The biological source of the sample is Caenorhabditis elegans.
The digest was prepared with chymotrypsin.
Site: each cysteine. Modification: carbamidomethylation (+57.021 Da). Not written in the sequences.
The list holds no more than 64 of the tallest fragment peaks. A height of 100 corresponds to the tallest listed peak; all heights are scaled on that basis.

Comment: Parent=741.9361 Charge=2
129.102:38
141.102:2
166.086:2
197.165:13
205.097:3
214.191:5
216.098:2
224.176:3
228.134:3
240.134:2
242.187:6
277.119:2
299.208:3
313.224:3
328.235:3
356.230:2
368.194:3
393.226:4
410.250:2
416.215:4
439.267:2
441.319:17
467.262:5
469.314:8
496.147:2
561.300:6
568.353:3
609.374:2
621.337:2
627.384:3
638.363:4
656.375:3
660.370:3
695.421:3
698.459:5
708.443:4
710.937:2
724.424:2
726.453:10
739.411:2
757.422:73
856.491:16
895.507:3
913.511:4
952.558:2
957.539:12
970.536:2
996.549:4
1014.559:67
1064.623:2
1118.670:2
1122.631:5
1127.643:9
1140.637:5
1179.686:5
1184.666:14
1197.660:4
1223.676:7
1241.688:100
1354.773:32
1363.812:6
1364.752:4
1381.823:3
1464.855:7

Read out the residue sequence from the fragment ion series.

With a charge of 2+, the precursor at m/z 741.9361 amounts to 1481.858 Da as a neutral molecule.

Start at 19.018 (water plus a proton) and follow the y series from the C-terminus:
y ion 561.300: +542.282 = residues not identified by this step
y ion 660.370: +99.070 = V
y ion 757.422: +97.052 = P
y ion 856.491: +99.069 = V
y ion 957.539: +101.048 = T
y ion 1014.559: +57.020 = G
y ion 1127.643: +113.084 = L/I
y ion 1184.666: +57.023 = G
y ion 1241.688: +57.022 = G
y ion 1354.773: +113.085 = L/I
How far from the last y ion to MH+? 128.09 = K

b ladder as read from the N-terminus, with a proton (1.007) as the base:
b2 242.187: +241.180 = a gap that may be K + L/I (this step gives no order)
b3 299.208: +57.021 = G
b4 356.230: +57.022 = G
b5 469.314: +113.084 = L/I
b7 627.384: +158.070 = a gap that may be A + S, or G + T (this step gives no order)
b8 726.453: +99.069 = V
b ion 1363.812: +637.359 = residues not identified by this step
How far from the last b ion to MH+ minus water? 101.04 = T

Across the two ladders, b 1363.812 to the complement of y 561.300: 441.24 = residues not identified by this step

From these steps alone: KLGGLGTVPV<441.24>T. L stands for leucine or isoleucine, which have the same mass.

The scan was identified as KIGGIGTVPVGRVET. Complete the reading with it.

GRVE accounts for the 441.24 gap (calc. 441.234).
The peptide's calculated mass is 1481.857 Da.

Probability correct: 99%
Assignments:
- 561.300: y5
- 660.370: y6
- 757.422: y7
- 856.491: y8
- 957.539: y9
- 1014.559: y10
- 1127.643: y11
- 1184.666: y12
- 1241.688: y13
- 1354.773: y14
- 242.187: b2
- 299.208: b3
- 356.230: b4
- 469.314: b5
- 627.384: b7
- 726.453: b8
- 568.353: b12^2
- 1363.812: b14
- 739.411: y7-H2O
- 996.549: y10-H2O
- 1223.676: y13-H2O
- 224.176: b2-H2O
- 609.374: b7-H2O
- 708.443: b8-H2O
- 1118.670: b12-NH3
- 214.191: a2
- 328.235: a4
- 441.319: a5
- 698.459: a8
- 228.134: internal IGG
- 410.250: internal PVGR
- 638.363: internal PVGRVE